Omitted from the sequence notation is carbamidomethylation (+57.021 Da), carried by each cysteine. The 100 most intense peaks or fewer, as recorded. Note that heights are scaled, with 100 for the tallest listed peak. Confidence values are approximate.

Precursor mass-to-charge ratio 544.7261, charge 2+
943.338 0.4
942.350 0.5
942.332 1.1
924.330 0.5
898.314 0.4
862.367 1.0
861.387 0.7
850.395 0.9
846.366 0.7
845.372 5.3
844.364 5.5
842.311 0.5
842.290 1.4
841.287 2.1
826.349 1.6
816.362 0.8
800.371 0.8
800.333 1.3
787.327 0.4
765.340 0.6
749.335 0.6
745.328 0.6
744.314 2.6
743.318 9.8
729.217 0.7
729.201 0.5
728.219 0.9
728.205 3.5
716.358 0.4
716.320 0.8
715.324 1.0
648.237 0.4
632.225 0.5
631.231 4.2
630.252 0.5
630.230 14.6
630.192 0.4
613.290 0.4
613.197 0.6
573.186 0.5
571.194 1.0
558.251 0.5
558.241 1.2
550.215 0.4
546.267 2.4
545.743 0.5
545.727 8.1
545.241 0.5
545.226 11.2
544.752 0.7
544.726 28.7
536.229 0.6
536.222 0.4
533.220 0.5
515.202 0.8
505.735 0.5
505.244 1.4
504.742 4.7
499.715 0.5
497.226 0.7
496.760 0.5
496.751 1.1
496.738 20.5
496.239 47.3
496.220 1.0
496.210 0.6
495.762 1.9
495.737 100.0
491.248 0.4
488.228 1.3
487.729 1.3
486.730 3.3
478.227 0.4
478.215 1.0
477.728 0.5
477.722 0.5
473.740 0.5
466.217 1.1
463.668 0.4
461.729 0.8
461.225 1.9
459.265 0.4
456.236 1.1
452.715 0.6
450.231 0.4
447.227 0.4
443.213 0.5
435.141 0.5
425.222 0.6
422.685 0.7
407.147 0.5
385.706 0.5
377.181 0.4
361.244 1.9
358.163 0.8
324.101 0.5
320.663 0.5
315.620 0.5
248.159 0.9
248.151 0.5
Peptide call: S(ph)RECDITK
Confidence in the match: secure, 99%
Calculated mass: 1087.4369 Da | Precursor error: +0.7 ppm | Precursor neutral mass: 1087.438 Da | Order taken from the database: E3-D5
Annotation:
495.737  precursor-H3PO4++
544.726  precursor++
630.230  b5-H3PO4
545.226  precursor++ iso1
743.318  b6-H3PO4
545.727  precursor++ iso2
844.364  b7-H3PO4
845.372  b7-H3PO4 iso1
631.231  b5-H3PO4 iso1
728.205  b5
841.287  b6
461.225  y7++
361.244  y3
842.290  b6 iso1
942.332  b7
248.159  y2
461.729  y7++ iso1
515.202  b4-H3PO4
422.685  b7-H3PO4++
765.340  y6
452.715  y7-NH3++
324.101  b2
924.330  b7-H2O
435.141  b3-H2O
315.620  b5-H3PO4++
943.338  b7 iso1

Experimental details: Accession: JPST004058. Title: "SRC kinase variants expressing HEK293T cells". Species of origin: Homo sapiens. Sample conditions: strain: HEK293T; material: cell lysate; extract: TiO2 phosphopeptide enrichment. For digestion, trypsin was used.